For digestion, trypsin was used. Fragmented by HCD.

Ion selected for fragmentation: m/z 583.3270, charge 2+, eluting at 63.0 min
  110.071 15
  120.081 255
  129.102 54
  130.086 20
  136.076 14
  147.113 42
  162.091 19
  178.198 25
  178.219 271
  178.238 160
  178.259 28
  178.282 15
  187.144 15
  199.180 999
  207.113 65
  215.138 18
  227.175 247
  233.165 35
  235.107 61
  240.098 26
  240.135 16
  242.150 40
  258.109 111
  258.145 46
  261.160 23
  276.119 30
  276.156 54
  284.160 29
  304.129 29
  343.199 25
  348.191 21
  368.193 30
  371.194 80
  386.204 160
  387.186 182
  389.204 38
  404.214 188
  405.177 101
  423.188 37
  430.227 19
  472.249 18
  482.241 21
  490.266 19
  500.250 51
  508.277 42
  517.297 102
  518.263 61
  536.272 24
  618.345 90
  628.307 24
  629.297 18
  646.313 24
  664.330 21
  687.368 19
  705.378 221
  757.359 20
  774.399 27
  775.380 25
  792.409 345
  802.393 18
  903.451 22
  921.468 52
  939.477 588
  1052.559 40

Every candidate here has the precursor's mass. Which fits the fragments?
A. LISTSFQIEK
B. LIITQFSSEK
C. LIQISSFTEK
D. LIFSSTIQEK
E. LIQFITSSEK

D, peptide LIFSSTIQEK. Looking at matched b and y ions, we get 6 for A, 5 for B, 5 for C, 10 for D and 5 for E.

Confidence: near certain
Fragment annotation: 120.08 imm(F), 129.10 y_1-H2O, 130.09 y_1-NH3, 147.11 y_1, 187.14 int. TI-CO, 199.18 a_2, 207.11 int. FS-CO, 215.14 int. TI, 227.18 b_2, 233.17 int. IF-CO, 235.11 int. FS, 240.10 int. QE-H2O, 242.15 int. IQ, 258.11 int. QE, 258.15 y_2-H2O, 261.16 int. IF, 276.12 int. SST, 276.16 y_2, 343.20 int. TIQ, 348.19 int. IFS, 371.19 int. IQE, 386.20 y_3-H2O, 387.19 y_3-NH3, 389.20 int. SSTI, 404.21 y_3, 423.19 int. FSST, 430.23 int. STIQ, 517.30 y_4, 618.35 y_5, 687.37 y_6-H2O, 705.38 y_6, 774.40 y_7-H2O, 775.38 y_7-NH3, 792.41 y_7, 921.47 y_8-H2O, 939.48 y_8, 1052.56 y_9